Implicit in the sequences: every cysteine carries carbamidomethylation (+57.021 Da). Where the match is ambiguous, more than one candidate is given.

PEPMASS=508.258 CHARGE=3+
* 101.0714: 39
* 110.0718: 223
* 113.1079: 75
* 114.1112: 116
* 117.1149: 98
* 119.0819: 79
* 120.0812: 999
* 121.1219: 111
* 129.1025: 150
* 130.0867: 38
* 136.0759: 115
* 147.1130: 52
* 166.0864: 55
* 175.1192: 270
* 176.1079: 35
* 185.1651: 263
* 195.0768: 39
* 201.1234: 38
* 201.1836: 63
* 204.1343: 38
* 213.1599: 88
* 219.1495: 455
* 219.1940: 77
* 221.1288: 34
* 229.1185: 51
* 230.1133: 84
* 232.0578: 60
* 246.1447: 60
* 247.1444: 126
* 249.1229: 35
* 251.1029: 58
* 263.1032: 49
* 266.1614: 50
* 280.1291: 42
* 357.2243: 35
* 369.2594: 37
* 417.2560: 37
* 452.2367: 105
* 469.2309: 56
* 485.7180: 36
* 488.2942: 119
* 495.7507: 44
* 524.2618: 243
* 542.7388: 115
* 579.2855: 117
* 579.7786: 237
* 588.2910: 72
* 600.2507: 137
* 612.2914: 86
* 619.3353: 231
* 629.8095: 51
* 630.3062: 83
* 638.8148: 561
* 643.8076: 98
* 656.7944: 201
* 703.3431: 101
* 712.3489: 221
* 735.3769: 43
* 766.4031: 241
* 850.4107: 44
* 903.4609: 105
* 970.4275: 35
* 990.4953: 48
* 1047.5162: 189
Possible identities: {"VFTQGSHFMANKR": "near certain"}
Molecular formula: C67H103N21O18S
Calculated monoisotopic mass: 1521.7511 Da
Cleavages seen: 11 of 12
Protein: U5 small nuclear ribonucleoprotein 200 kDa helicase (SNRNP200, O75643)
Residues: 415-427
Taxon: Homo sapiens
Stretches of unproven order: N11-K12
Assignments:
imm Q 101.0714
imm H 110.0718
imm F 120.0812
y1 175.1192
a2 219.1495
internal-FT-CO 221.1288
internal-TQ 230.1133
b2 247.1444
internal-FT 249.1229
y3 417.2560
y7 2+ 452.2367
y4 488.2942
y8 2+ 495.7507
y9 2+ 524.2618
y10-H2O 2+ 579.2855
y10-NH3 2+ 579.7786
y10 2+ 588.2910
y5 619.3353
y11-H2O 2+ 629.8095
y11-NH3 2+ 630.3062
y11 2+ 638.8148
y12-H2O 2+ 703.3431
y12 2+ 712.3489
y6 766.4031
y7 903.4609
y8 990.4953
y9 1047.5162

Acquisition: Biological source: Homo sapiens. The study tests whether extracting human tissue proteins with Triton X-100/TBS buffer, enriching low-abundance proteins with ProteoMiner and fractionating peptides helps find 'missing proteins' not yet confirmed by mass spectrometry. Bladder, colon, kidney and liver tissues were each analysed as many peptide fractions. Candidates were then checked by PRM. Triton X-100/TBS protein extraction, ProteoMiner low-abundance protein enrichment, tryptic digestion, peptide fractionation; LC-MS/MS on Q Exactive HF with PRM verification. Recorded for this sample: material: kidney tissue; method: LC-MS/MS, Q Exactive HF. These are HCD spectra.